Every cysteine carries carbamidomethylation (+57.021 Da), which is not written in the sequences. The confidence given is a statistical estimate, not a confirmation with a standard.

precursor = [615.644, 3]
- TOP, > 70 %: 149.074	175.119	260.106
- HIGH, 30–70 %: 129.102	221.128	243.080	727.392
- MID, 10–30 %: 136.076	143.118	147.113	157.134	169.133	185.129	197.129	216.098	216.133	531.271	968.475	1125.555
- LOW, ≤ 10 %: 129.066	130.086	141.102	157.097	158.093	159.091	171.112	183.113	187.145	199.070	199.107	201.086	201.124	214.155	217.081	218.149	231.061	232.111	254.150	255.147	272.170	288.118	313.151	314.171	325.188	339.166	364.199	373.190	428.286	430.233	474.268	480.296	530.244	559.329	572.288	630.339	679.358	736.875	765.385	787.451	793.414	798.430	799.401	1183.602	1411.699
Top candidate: MQIDSKPEELDRLDR
Conf.: probable
Elemental formula: C76H129N23O28S
Intensity explained: 30%
Backbone bonds with an ion: 5 of 14
Source protein: Chaperone protein ClpB (clpB, P63285)
Assigned peaks:
175.119 y1
559.329 y4
679.358 y11^2+
736.875 y12^2+
793.414 y13^2+
260.106 b2
373.190 b3
158.093 y1-NH3
1125.555 y9-NH3
243.080 b2-NH3
232.111 a2

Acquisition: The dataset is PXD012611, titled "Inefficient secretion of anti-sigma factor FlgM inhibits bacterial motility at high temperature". organism=Escherichia coli. The study compares the proteome and transcriptome of Escherichia coli grown at 37°C and at febrile 42°C to explain why motility drops at high temperature. Proteomes were measured by data-independent acquisition, with a project-specific spectral library built from a pooled peptide sample split into high-pH fractions. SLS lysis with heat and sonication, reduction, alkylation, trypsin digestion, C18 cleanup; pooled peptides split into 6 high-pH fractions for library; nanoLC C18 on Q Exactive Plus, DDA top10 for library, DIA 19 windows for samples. Proteins were proteolysed with trypsin.